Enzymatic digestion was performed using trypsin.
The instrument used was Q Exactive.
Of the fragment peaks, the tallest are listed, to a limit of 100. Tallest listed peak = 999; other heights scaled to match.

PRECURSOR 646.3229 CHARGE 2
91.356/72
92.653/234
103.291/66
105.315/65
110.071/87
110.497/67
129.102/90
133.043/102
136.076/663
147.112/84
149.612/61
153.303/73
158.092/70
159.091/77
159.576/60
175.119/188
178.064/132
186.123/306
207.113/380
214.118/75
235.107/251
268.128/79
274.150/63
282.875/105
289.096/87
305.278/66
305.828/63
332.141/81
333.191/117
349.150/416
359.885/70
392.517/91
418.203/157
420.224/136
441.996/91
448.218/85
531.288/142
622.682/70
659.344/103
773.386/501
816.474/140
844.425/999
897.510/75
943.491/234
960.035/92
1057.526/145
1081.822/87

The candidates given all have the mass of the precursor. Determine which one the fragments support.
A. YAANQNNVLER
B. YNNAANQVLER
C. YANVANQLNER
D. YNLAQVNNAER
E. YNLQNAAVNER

The answer is C.

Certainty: high
Interpreted peaks: 136.076: imm Y, 158.092: y1-NH3, 175.119: y1, 186.123: int(NV-CO), 207.113: a2, 214.118: int(NV), 235.107: b2, 349.150: b3, 418.203: y3, 420.224: a4, 448.218: b4, 531.288: y4, 659.344: y5, 773.386: y6, 844.425: y7, 943.491: y8, 1057.526: y9